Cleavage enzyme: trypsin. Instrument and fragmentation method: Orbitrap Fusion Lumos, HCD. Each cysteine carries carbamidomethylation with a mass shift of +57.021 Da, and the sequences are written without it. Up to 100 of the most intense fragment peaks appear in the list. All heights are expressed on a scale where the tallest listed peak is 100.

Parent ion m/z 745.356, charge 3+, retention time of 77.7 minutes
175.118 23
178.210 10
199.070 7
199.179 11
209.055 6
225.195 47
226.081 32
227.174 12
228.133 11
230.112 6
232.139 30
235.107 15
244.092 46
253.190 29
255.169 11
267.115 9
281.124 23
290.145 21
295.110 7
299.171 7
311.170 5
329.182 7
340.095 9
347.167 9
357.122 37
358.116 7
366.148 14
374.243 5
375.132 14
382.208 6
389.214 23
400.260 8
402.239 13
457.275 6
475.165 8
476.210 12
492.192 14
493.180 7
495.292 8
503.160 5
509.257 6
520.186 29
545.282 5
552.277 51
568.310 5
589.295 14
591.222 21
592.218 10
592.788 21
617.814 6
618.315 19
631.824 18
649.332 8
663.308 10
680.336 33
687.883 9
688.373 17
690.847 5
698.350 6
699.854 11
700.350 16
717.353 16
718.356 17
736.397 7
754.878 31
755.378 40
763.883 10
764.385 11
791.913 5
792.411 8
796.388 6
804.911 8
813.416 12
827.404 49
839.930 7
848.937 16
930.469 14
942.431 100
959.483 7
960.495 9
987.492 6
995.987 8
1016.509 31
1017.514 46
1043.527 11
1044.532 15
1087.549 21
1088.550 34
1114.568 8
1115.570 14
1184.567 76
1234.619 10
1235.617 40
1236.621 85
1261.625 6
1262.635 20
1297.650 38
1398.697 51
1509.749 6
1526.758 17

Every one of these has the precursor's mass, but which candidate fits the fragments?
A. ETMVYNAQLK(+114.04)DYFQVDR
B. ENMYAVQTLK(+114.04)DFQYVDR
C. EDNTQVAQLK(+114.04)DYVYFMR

B. Matched ions (b and y): 9 for A, 21 for B and 1 for C.

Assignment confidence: almost certain, 99%
Identified fragments:
175.118  y1
226.081  b2-H2O
228.133  internal VQ
230.112  internal QT
235.107  internal YA
244.092  b2
267.115  internal MY-CO
290.145  y2
295.110  internal MY
299.171  internal AVQ
311.170  internal VQT-H2O
329.182  internal VQT
357.122  b3-H2O
366.148  internal MYA
375.132  b3
389.214  y3
457.275  internal TLK(+114.04)
520.186  b4-H2O
552.277  y4
591.222  b5-H2O
592.788  y8++
649.332  y9++
663.308  y5-NH3
680.336  y5
690.847  y10-H2O++
699.854  y10++
700.350  y10++ 13C
754.878  y11-H2O++
755.378  y11-H2O++ 13C
763.883  y11++
764.385  y11++ 13C
804.911  y12-NH3++
813.416  y12++
827.404  y6
839.930  y13-H2O++
848.937  y13++
930.469  y14++
942.431  y7
995.987  y15++
1184.567  y8
1297.650  y9
1398.697  y10
1526.758  y11